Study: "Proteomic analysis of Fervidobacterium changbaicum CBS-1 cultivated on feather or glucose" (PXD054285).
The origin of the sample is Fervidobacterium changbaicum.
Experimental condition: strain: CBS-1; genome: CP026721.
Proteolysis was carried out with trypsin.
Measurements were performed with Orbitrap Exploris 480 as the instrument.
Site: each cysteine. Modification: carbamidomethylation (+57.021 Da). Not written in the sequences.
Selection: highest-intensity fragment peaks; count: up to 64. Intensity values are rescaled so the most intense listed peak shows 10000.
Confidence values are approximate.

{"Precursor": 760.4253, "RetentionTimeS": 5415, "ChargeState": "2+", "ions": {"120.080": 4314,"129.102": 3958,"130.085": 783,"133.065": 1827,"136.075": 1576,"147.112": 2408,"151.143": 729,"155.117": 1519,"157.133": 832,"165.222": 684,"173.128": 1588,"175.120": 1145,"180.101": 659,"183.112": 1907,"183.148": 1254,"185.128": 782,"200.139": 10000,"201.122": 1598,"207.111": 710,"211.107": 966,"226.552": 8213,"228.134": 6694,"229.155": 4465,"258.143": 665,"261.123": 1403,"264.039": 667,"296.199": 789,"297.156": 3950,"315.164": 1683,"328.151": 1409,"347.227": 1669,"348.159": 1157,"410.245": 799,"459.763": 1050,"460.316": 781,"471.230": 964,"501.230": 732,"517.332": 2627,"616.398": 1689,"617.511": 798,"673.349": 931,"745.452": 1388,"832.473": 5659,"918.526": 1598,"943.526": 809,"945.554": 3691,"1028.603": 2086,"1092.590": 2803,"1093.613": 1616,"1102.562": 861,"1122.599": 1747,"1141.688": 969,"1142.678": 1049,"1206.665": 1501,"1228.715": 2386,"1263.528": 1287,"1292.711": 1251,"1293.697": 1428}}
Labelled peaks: 129.102 [y1-H2O], 130.085 [y1-NH3], 147.112 [y1], 173.128 [LS-CO internal], 183.112 [LS-H2O internal], 200.139 [a2], 201.122 [LS internal], 211.107 [b2-NH3], 228.134 [b2], 258.143 [GLS internal], 261.123 [LM[+15.9949] internal], 297.156 [b3-H2O], 315.164 [b3], 347.227 [y3], 348.159 [SLM[+15.9949] internal], 410.245 [b4-H2O], 460.316 [y4], 517.332 [y5], 616.398 [y6], 745.452 [y7], 832.473 [y8], 945.554 [y9], 1092.590 [y10], 1228.715 [y12-CH4SO], 1292.711 [y12]
Peptide call: NLSLM[+15.9949]LSEVGLSLK (0.99)
Calculated mass: 1518.8327 Da
Cleavages seen: 11 of 13
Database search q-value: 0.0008
Organism: Fervidobacterium changbaicum
Order not shown by the fragments: N1-L2, S12-L13